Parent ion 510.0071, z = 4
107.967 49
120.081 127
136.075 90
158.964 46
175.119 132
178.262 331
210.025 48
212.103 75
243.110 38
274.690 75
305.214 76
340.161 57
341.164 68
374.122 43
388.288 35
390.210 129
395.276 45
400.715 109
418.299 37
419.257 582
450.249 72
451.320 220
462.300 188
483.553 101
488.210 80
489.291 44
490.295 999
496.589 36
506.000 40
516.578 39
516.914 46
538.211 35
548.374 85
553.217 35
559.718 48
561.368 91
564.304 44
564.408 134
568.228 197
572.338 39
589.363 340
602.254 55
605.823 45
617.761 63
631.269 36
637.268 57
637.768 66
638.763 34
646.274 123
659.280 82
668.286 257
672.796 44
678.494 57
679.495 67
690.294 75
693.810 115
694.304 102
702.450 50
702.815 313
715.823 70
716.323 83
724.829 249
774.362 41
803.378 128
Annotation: y1 +R = 175.119, y3 +SQ = 390.210, y9++ = 568.228, y10++ +V = 617.761, y11++ +T = 668.286, y12++ +I = 724.829, y13++ +V = 774.362, b1 +[TMTpro]-N = 419.257, b2 +A = 490.295, b3 +V = 589.363, b4 +I = 702.450, y9-NH3++ = 559.718, y11-H2O++ = 659.280, y12-H2O++ = 715.823, b3-NH3 = 572.338, a2 = 462.300, a3 = 561.368, immonium F = 120.081, immonium Y = 136.075, whole tag = 305.214, y12-H2O++ 13C = 716.323
Top candidate: [TMTpro]-NAVITVPAYFNDSQR with a calcium ion in place of two protons (+37.947 Da); the site is not settled [90%]
Precursor neutral mass: 2035.999 Da

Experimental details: Species of origin: Mus musculus. Recorded for this sample: material: heart. The protease used was trypsin. Precursors were fragmented using HCD; instrument: Orbitrap Fusion Lumos.